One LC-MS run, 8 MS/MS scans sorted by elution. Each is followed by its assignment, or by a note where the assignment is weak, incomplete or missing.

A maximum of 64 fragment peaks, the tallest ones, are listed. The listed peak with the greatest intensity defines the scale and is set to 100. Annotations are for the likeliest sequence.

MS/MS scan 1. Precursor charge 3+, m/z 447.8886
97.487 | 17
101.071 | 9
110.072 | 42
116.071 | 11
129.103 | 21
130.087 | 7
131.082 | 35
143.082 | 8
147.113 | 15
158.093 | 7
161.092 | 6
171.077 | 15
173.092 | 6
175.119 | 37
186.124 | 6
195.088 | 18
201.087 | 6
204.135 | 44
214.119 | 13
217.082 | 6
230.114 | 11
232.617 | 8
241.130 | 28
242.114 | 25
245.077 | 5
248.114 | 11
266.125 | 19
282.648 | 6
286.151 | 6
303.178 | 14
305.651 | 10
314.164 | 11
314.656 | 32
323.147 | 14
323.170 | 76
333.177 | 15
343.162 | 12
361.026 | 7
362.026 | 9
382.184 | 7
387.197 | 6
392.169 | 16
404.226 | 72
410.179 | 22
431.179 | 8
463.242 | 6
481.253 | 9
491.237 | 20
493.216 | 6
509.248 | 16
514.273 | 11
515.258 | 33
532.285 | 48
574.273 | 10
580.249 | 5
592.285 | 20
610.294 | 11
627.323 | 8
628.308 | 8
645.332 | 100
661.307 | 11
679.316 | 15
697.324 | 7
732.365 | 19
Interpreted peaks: y1 +R = 175.12 | y2 +Q = 303.18 | y3 +T = 404.23 | y4 +Q = 532.29 | y5 +P(+15.99) = 645.33 | y5^2 = 323.17 | y6 +S = 732.37 | b3 +AGH = 266.13 | b4 +G = 323.15 | b5 +S = 410.18 | b6 +V = 509.25 | b7 +T = 610.29 | b7^2 = 305.65 | b8 +S = 697.32 | y1-17 = 158.09 | y2-17 = 286.15 | y3-17 = 387.20 | y4-18 = 514.27 | y4-17 = 515.26 | y5-18 = 627.32 | y5-17 = 628.31 | y5-18^2 = 314.16 | y5-17^2 = 314.66 | b3-18 = 248.11 | b5-18 = 392.17 | b6-18 = 491.24 | b7-18 = 592.29 | b8-18 = 679.32 | a2 = 101.07 | a5 = 382.18 | a6 = 481.25 | int(SP(+15.99)-28) = 173.09 | int(GH) = 195.09 | int(SP(+15.99)) = 201.09 | int(P(+15.99)Q-28) = 214.12 | int(QT) = 230.11 | int(P(+15.99)Q) = 242.11 | int(P(+15.99)QT) = 343.16 | imm H = 110.07
Putative IDs: {"AGHGSVTSP(+15.99)QTQR": "90%"}

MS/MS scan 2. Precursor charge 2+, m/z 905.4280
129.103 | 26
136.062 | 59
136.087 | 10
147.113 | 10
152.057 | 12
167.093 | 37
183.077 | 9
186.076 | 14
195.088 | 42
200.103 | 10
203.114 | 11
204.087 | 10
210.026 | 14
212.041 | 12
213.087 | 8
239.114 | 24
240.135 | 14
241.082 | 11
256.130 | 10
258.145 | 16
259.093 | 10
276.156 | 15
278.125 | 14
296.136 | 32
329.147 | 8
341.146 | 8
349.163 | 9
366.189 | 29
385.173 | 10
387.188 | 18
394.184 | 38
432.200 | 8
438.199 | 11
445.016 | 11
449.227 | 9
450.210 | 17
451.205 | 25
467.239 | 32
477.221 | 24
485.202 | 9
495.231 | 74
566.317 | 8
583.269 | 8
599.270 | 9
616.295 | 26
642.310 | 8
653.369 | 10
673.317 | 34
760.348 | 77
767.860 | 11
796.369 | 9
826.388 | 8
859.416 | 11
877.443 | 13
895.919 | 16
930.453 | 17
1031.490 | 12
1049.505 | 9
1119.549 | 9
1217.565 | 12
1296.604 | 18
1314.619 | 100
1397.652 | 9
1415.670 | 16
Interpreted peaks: y1 +K = 147.11 | y2 +E = 276.16 | y5 +PNE = 616.30 | y6 +G = 673.32 | y7 +S = 760.35 | y8 +V = 859.42 | y9 +A = 930.45 | y12 +GTE = 1217.57 | y13 +P = 1314.62 | y14 +T = 1415.67 | b2 +AQ = 200.10 | b4 +GH = 394.18 | b5 +T = 495.23 | b11 = 1049.51 | y1-18 = 129.10 | y2-18 = 258.15 | y3-18 = 387.19 | y5-17 = 599.27 | y13-18 = 1296.60 | y14-18 = 1397.65 | y15-18^2 = 767.86 | y16-18^2 = 796.37 | b2-17 = 183.08 | b3-18 = 239.11 | b5-18 = 477.22 | b11-18 = 1031.49 | a4 = 366.19 | a5 = 467.24 | precursor-18^2 = 895.92 | int(GH-28) = 167.09 | int(GH) = 195.09 | int(EE-18) = 241.08 | int(TPG) = 256.13 | int(EE) = 259.09 | int(GHT-18) = 278.13 | int(GHT) = 296.14 | int(PNE) = 341.15 | int(PGTE) = 385.17
Putative IDs: {"AQGHTPGTEAVSGPNEEK isolated at M+1": "99%"}

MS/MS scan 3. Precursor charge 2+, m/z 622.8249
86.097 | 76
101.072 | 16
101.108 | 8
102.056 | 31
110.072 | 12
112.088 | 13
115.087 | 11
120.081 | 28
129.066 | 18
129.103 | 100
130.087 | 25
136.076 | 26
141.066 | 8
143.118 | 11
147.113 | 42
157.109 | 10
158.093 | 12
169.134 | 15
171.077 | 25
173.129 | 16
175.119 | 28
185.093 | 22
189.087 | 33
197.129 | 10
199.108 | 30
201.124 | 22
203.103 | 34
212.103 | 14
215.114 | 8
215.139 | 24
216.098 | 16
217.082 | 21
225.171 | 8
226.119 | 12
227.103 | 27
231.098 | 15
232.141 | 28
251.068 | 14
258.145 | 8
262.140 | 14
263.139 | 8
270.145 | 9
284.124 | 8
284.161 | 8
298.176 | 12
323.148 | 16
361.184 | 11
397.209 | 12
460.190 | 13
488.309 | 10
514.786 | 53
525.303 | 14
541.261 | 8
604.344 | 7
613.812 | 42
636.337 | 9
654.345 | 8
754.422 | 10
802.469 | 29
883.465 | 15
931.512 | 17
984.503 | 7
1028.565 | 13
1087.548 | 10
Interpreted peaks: y1 +R = 175.12 | y2 +G = 232.14 | y3 +E = 361.18 | y10 = 1087.55 | b7 = 754.42 | b8 +E = 883.47 | y1-18 = 157.11 | y1-17 = 158.09 | y2-17 = 215.11 | precursor-17^2 = 613.81 | imm L/I = 86.10 | imm E = 102.06 | imm R-17 = 112.09
Putative IDs: {"RLNALGEEEGR isolated at M+1": "80%", "anything else": "20%"}

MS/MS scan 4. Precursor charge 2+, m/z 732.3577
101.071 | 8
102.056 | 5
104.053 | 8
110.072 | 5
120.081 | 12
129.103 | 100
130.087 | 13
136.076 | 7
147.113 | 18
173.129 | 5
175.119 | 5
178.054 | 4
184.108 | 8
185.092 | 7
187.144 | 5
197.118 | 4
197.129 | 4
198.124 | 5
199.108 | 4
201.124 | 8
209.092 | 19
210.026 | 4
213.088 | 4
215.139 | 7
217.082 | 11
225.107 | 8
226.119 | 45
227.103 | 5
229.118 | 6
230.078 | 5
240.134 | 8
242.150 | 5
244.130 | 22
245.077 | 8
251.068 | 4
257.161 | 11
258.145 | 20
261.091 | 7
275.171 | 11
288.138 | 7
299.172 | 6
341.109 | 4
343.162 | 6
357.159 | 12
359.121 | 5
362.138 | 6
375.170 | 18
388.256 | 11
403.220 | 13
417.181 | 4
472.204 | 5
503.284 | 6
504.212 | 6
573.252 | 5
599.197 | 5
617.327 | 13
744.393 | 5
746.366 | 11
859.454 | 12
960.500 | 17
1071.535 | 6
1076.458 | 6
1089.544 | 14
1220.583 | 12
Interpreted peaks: y1 +K = 147.11 | y2 +Q = 275.17 | y3 +L = 388.26 | y4 +D = 503.28 | y5 +N = 617.33 | y6 +E = 746.37 | y7 +L = 859.45 | y10 +M(+15.99)E(+14.02)A = 1220.58 | b2 +DK = 244.13 | b9 = 1076.46 | y1-18 = 129.10 | y1-17 = 130.09 | y2-18 = 257.16 | y2-17 = 258.15 | b2-18 = 226.12 | b2-17 = 227.10 | int(END-18) = 341.11 | int(NDL) = 343.16 | int(END) = 359.12 | int(M(+15.99)E(+14.02)A) = 362.14 | int(LEND) = 472.20 | imm Q = 101.07 | imm E = 102.06 | imm M = 104.05
Putative IDs: {"DKM(+15.99)E(+14.02)ALENDLQK": "85%", "anything else": "15%"}

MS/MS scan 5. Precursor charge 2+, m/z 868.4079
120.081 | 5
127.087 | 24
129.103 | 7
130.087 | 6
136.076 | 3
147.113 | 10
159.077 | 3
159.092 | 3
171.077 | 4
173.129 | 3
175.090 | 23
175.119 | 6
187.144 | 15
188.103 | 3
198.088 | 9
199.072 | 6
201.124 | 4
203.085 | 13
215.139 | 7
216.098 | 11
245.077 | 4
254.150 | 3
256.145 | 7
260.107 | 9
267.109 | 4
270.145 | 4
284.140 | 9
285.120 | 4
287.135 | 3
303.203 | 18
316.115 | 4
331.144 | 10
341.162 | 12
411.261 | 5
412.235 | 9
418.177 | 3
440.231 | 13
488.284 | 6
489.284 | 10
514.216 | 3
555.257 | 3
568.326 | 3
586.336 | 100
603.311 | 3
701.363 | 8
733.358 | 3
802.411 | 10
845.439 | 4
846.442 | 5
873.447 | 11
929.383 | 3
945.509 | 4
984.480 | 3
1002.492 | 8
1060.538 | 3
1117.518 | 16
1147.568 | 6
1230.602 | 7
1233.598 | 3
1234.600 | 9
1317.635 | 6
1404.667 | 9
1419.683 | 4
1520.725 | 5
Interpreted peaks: y1 +K = 147.11 | y3 +GV = 303.20 | y4 +W = 489.28 | y5 +P = 586.34 | y6 +D = 701.36 | y7 +T = 802.41 | y8 +A = 873.45 | y9 +E = 1002.49 | y10 +D = 1117.52 | y11 +L = 1230.60 | y12 +S = 1317.64 | y13 +S = 1404.67 | b2 +AM = 203.09 | b3 +Q = 331.14 | b4 +S = 418.18 | y1-18 = 129.10 | y1-17 = 130.09 | y9-18 = 984.48 | a2 = 175.09 | int(SL-28) = 173.13 | int(QS-28) = 188.10 | int(QS-18) = 198.09 | int(SL) = 201.12 | int(QS) = 216.10 | int(DE) = 245.08 | int(PW-28) = 256.15 | int(MQ) = 260.11 | int(PW) = 284.14 | int(DEA) = 316.12 | int(PWG) = 341.16 | int(PWGV) = 440.23 | imm W = 159.09
Putative IDs: {"AMQSSLDEATDPWGVK isolated at M+1": "99%"}

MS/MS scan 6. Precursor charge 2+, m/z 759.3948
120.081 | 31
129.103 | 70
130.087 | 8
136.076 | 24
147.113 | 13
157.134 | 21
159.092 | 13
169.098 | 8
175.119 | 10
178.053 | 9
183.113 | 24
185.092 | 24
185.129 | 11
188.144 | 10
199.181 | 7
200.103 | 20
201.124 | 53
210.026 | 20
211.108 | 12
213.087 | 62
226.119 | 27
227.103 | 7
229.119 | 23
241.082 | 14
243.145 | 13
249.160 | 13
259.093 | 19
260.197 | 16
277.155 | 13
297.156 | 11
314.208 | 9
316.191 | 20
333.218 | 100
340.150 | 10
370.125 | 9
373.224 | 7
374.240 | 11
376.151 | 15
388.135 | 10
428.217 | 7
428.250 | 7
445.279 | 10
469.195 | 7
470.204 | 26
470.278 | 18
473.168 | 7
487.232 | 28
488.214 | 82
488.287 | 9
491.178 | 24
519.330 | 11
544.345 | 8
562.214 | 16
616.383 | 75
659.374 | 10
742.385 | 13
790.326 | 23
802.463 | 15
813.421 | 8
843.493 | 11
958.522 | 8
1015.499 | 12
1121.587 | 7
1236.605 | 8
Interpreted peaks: y2 +KI = 260.20 | y3 +N = 374.24 | y4 +A = 445.28 | y5 +V = 544.35 | y6 +D = 659.37 | y8 +AL = 843.49 | y9 +D = 958.52 | y10 +Y = 1121.59 | y11 +D = 1236.61 | b2 +LA = 185.13 | y4-17 = 428.25 | a2 = 157.13 | imm Y = 136.08
Putative IDs: {"LAPDYDALDVANKI": "90%"}

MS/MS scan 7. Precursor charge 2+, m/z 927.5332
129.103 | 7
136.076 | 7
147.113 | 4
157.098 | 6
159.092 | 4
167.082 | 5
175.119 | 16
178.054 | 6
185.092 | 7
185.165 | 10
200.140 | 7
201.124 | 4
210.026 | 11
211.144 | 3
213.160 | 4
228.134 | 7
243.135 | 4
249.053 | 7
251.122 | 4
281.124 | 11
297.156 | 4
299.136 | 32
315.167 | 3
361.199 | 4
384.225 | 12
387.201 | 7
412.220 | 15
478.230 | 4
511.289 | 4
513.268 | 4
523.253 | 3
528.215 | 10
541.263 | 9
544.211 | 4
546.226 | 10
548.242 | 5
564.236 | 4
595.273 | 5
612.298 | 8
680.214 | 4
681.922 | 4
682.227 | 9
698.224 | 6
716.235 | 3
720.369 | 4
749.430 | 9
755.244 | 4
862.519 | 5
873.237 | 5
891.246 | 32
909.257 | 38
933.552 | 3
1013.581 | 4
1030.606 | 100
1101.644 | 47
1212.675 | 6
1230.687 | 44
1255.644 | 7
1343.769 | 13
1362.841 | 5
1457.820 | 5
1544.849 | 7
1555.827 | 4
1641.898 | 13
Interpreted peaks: nothing assigned
Putative IDs: none found

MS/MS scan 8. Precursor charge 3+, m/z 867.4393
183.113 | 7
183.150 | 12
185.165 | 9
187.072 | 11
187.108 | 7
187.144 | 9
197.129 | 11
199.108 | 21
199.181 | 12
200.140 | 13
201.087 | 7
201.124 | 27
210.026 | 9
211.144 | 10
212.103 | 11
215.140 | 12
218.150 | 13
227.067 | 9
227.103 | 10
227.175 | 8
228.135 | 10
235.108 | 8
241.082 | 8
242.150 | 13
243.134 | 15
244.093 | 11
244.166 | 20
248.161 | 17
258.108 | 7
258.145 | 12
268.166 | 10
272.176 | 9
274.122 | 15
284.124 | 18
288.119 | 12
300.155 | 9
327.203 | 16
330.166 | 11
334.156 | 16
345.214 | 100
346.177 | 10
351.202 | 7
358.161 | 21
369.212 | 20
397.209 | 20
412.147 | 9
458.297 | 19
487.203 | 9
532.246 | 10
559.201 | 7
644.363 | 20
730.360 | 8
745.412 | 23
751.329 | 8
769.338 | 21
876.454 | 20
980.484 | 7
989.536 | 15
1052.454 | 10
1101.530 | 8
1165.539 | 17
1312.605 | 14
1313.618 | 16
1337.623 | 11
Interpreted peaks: y2 +TK = 248.16 | y3 +P = 345.21 | y4 +I = 458.30 | y6 +GE = 644.36 | y7 +T = 745.41 | y8 +M = 876.45 | y9 +L = 989.54 | b2 +AN(+0.98) = 187.07 | b3 +G = 244.09 | b6 +GEE = 559.20 | b8 +PL = 769.34 | b11 +PEG = 1052.45 | b12 +I = 1165.54 | b13 +F = 1312.61 | y3-18 = 327.20 | b3-17 = 227.07 | b5-18 = 412.15 | b8-18 = 751.33 | int(PEG) = 284.12 | int(TGE) = 288.12 | int(EGI) = 300.16 | int(LMT) = 346.18 | int(LPEG) = 397.21 | int(PEGIFW) = 730.36 | b13 13C = 1313.62
Putative IDs: {"AN(+0.98)GGEEPLPEGIFWLLMTGEIPTK": "95%"}

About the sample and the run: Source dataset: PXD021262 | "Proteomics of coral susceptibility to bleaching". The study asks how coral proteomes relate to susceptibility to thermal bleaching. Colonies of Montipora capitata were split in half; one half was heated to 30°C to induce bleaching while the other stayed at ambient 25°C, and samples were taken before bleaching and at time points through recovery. Experimental condition: organism: Montipora capitata; material: coral tissue and skeletal matrix. Protein cleavage by trypsin. How were the spectra acquired? On Q Exactive, using HCD.